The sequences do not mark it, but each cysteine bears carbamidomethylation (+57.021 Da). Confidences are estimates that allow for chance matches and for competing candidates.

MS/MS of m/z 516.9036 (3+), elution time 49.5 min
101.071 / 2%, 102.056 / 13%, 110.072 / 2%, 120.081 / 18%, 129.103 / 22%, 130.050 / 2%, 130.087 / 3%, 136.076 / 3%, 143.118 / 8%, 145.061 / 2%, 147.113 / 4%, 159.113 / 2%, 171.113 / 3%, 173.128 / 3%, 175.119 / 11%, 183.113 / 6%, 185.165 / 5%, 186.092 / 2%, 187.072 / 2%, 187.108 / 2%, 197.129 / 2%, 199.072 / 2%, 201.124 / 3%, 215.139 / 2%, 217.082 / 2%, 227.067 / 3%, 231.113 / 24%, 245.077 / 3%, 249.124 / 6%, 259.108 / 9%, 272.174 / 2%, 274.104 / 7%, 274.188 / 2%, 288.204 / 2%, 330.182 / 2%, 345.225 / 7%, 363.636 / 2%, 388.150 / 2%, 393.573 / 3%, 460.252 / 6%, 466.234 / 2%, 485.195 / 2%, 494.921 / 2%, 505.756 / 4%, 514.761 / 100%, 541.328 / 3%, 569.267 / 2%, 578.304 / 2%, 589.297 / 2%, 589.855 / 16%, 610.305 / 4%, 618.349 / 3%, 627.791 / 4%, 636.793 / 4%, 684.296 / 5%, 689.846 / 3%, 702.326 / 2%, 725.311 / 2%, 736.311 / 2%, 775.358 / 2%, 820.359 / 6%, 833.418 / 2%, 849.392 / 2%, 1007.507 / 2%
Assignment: EFEDPRDAEDAVR
Assignment confidence: 0.99
PTMs: none; Chemical formula: C64H97N19O26; Calculated mass: 1547.6852 Da; Error: +2.4 ppm; Share of listed intensity explained: 58%; From protein: Serine/arginine-rich splicing factor 7 (SRSF7, Q16629); Protein positions: 53-65; Protein's organism: Homo sapiens; Neutral mass: 1547.689 Da; Residues the ladder does not order: E1-F2, E3-D4, D7-A8
Ion assignments: y1 at 175.119, y2 at 274.188, y3 at 345.225, y4 at 460.252, y5 at 589.297, y7 at 775.358, y8++ at 466.234, y9++ at 514.761, y11++ at 636.793, y9-H2O++ at 505.756, y11-H2O++ at 627.791, b2-H2O at 259.108, b3-H2O at 388.150, a1 at 102.056, a2 at 249.124, int AV-CO at 143.118, int AV at 171.113, int DA at 187.072, int ED-CO at 217.082, int ED-H2O at 227.067, int ED at 245.077, int PRDAE at 569.267, int PRDAED at 684.296, immonium F at 120.081

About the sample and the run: In terms of species, the sample is from Homo sapiens. The sample: strain: K562; material: nuclear fraction; extract: total protein; method: nanoLC-MS/MS Q Exactive Plus, data-dependent. Fragmentation was carried out by HCD.